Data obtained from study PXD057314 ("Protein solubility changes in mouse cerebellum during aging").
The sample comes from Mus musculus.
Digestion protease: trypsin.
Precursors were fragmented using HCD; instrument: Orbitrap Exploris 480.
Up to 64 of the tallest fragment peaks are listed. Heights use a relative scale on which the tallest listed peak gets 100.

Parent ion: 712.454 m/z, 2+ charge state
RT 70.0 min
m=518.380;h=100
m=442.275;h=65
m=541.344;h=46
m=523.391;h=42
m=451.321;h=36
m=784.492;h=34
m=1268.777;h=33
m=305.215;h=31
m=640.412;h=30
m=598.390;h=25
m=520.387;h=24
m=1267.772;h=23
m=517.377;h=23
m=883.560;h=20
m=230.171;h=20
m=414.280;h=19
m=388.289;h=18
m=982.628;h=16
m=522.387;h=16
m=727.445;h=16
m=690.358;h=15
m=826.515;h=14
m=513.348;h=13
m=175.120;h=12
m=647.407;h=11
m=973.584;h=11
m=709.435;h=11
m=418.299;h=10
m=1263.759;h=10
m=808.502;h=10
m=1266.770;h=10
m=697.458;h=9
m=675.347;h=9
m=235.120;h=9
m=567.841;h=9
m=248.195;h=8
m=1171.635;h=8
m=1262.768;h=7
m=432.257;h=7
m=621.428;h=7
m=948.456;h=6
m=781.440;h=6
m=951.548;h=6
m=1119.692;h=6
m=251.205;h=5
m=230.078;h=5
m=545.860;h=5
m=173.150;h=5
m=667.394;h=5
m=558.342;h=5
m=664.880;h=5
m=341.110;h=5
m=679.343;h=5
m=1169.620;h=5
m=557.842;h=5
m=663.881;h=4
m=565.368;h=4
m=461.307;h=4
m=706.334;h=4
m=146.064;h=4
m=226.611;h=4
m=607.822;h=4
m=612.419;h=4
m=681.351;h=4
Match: (tmtpro)-HVVSVFK(tmtpro) - 99%
Modifications: a TMTpro tag on the N-terminus and a TMTpro tag on K7; Molecular formula: C55[13C]14H112N12[15N]4O15; Calculated mass: 1422.8844 Da; Intensity explained: 43%; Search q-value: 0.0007; Order not fixed by the main ion series: none
Annotated peaks: {"305.22": "intact tag", "414.28": "a1", "442.28": "b1", "451.32": "y1", "513.35": "a2", "541.34": "b2", "598.39": "y2", "612.42": "a3", "640.41": "b3", "697.46": "y3", "709.44": "b4-H2O", "727.45": "b4", "784.49": "y4", "808.50": "b5-H2O", "826.52": "b5", "883.56": "y5", "973.58": "b6", "982.63": "y6"}